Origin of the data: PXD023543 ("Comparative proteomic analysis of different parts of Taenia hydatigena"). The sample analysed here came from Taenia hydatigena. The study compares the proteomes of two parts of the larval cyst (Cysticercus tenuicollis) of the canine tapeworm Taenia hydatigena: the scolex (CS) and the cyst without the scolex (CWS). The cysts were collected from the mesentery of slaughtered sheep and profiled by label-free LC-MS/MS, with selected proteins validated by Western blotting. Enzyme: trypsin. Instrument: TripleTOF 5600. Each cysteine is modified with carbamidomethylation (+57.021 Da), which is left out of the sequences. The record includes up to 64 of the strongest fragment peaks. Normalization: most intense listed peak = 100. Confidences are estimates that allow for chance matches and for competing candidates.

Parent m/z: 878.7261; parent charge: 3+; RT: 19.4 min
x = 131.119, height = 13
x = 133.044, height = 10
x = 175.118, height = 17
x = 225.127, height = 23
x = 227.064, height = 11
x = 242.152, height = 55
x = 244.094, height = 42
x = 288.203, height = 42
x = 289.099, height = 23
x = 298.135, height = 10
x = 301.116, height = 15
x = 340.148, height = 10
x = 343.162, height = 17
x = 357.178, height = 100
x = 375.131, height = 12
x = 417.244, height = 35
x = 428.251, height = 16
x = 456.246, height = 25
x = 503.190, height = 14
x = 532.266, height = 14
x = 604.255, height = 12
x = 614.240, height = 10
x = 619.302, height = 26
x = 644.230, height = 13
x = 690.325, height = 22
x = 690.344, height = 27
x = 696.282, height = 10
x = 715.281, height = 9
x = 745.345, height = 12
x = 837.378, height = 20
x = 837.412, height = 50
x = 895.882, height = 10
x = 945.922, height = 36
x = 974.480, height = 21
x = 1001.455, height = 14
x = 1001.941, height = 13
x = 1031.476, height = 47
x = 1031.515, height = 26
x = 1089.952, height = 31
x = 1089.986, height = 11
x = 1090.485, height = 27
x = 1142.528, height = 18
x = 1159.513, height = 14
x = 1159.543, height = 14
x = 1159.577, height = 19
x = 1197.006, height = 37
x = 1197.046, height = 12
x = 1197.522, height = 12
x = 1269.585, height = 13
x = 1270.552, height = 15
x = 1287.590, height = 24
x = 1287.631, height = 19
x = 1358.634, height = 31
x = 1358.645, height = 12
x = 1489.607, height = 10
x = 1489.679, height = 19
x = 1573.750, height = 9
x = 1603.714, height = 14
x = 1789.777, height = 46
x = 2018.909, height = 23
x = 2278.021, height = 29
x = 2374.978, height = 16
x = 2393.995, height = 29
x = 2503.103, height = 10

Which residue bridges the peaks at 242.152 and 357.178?
A gap of 115.026 fits aspartate (D), residue mass 115.027.

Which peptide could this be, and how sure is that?
IQDVCQTGENMAQQGHFASDEIR - confident

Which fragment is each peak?
175.118: y1 +R, 288.203: y2 +I, 417.244: y3 +E, 532.266: y4 +D, 619.302: y5 +S, 690.344: y6 +A, 837.412: y7 +F, 974.480: y8 +H, 1031.476: y9 +G, 1159.543: y10 +Q, 1287.590: y11 +Q, 1358.645: y12 +A, 1489.679: y13 +M, 745.345: y13 2+, 1789.777: y16 +GEN, 945.922: y17 2+ +T, 2018.909: y18 +Q, 1089.952: y19 2+ +C, 2278.021: y20 +V, 1197.006: y21 2+ +D, 242.152: b2 +IQ, 357.178: b3 +D, 456.246: b4 +V, 1603.714: b14, 1142.528: y10-NH3, 1269.585: y11-H2O, 1001.455: y18-NH3 2+, 2374.978: y21-H2O, 2503.103: y22-H2O, 225.127: b2-NH3, 340.148: b3-NH3, 428.251: a4, 244.094: int(QD), 301.116: int(GEN), 343.162: int(QDV), 375.131: int(DVC), 503.190: int(QDVC), 133.044: C(cam) immonium

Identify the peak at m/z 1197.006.
The annotation at m/z 1197.006 is y21 2+, which stands for the last 21 residues (DVCQTGENMAQQGHFASDEIR), charge 2+.

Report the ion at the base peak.
m/z 357.178, ion b3, the first 3 residues (IQD), charge 1+.

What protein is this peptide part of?
Spectrin alpha chain (TcWFU_008185, A0ABR4QHQ2, Taenia crassiceps), residues 852 to 874 (other genes whose proteins hold it: 1).

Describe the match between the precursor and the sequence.
The theoretical m/z is 878.7272, which gives an error of -1.3 ppm.